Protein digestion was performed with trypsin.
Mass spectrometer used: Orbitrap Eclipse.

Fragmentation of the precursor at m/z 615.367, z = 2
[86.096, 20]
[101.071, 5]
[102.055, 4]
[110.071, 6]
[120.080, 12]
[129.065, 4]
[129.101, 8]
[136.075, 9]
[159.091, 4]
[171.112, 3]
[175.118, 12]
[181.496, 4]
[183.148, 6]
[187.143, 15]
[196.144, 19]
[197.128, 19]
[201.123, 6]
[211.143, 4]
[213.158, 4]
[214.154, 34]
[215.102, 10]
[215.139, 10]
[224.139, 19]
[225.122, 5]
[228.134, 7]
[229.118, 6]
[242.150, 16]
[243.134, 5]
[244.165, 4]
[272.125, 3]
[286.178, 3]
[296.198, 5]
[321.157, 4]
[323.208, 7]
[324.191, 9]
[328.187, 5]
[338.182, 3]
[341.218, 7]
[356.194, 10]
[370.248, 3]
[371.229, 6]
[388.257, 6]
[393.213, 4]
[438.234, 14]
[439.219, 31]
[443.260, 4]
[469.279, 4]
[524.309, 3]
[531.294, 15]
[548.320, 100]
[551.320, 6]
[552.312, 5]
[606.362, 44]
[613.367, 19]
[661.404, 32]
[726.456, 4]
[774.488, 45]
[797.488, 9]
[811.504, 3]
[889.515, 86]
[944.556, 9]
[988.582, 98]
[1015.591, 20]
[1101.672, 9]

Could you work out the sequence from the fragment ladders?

With a charge of 2+, the precursor at m/z 615.367 amounts to 1228.719 Da as a neutral molecule.

y series (read from the C-terminus; start 19.018, water plus a proton):
y1 175.118: +156.100 = R
y2 338.182: +163.064 = Y
y4 548.320: +210.138 = a gap that may be L/I + P (this step gives no order)
y5 661.404: +113.084 = L/I
y6 774.488: +113.084 = L/I
y7 889.515: +115.027 = D
y8 988.582: +99.067 = V
y9 1101.672: +113.090 = L/I
End of the y ladder to MH+: 128.05 = Q

Here is the b series, read from the N-terminus and starting from a proton (1.007):
b2 242.150: +241.143 = a gap that may be L/I + Q (this step gives no order)
b3 341.218: +99.068 = V

What the steps support is QLVDLL[210.138 Da]YR; they leave the rest open. L stands for leucine or isoleucine, which have the same mass.

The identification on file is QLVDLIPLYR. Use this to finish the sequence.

210.138: PL, 210.137 by calculation
The whole peptide comes to 1228.718 Da, against 1228.719 measured.

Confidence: 99%
Peak identities:
175.118	y1
338.182	y2
548.320	y4
661.404	y5
774.488	y6
889.515	y7
988.582	y8
1101.672	y9
242.150	b2
341.218	b3
321.157	y2-NH3
531.294	y4-NH3
224.139	b2-H2O
225.122	b2-NH3
323.208	b3-H2O
324.191	b3-NH3
438.234	b4-H2O
439.219	b4-NH3
551.320	b5-H2O
101.071	a1
214.154	a2
606.362	parent-H2O 2+
183.148	int(IP-CO)
201.123	int(DL-CO)
211.143	int(IP)
213.158	int(LV)
215.102	int(VD)
229.118	int(DL)
328.187	int(LVD)
86.096	Imm-L/I
136.075	Imm-Y